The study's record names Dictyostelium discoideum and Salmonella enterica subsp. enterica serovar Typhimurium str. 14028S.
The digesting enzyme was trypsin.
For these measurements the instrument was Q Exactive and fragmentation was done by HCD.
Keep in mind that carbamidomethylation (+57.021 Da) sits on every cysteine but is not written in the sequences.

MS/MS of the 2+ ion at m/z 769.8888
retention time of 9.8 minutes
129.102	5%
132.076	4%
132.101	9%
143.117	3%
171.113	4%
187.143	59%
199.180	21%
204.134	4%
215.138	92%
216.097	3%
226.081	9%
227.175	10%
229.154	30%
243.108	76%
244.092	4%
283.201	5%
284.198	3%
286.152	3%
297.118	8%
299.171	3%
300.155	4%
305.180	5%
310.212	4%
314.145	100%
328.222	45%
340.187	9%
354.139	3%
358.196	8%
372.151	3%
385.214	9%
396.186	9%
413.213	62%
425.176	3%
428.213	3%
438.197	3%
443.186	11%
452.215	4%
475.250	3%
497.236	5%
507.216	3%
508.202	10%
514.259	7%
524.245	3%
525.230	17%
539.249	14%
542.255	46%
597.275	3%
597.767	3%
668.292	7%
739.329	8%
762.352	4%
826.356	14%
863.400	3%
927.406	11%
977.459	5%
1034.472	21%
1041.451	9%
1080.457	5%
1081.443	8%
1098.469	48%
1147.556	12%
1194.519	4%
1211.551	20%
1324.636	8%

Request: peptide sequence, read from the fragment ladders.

The precursor m/z of 769.8888 at charge 2+ translates to a neutral mass of 1537.763 Da.

y ladder (C-terminus first), start = water + proton (19.018):
y2 204.134: +185.116 = a gap that may be G + K (this step gives no order)
y3 305.180: +101.046 = T
y4 452.215: +147.035 = M(+15.99)
y5 539.249: +87.034 = S
y6 668.292: +129.043 = E
y7 739.329: +71.037 = A
y8 826.356: +87.027 = S
y9 927.406: +101.050 = T
y10 1041.451: +114.045 = N
y11 1098.469: +57.018 = G
y12 1211.551: +113.082 = L/I
y13 1324.636: +113.085 = L/I
From the last y ion to the intact peptide (MH+): 214.13 = a gap that may be L/I + T (this step gives no order)

From the N-terminus, the b series, with one proton (1.007) as its origin:
b2 215.138: +214.131 = a gap that may be L/I + T (this step gives no order)
b3 328.222: +113.084 = L/I

Reading, N- to C-terminus: [214.131 Da]LLGNTSAESM[Oxidation]T[185.116 Da] (unresolved stretches are given as masses). Each L may be isoleucine.

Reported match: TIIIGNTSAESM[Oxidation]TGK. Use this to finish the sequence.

214.131 Da is TI, whose residues add up to 214.132.
185.116 Da is GK, whose residues add up to 185.116.
Whole peptide: calculated 1537.766 Da, measured 1537.763.

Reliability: near certain, 99%
Peak labels:
129.102  y1-18
187.143  a2
204.134  y2
215.138  b2
284.198  internal IIG
305.180  y3
310.212  b3-18
328.222  b3
452.215  y4
475.250  y5-64
539.249  y5
597.275  y12-18^2
597.767  y12-17^2
668.292  y6
739.329  y7
826.356  y8
927.406  y9
1034.472  y11-64
1041.451  y10
1080.457  y11-18
1081.443  y11-17
1098.469  y11
1147.556  y12-64
1194.519  y12-17
1211.551  y12
1324.636  y13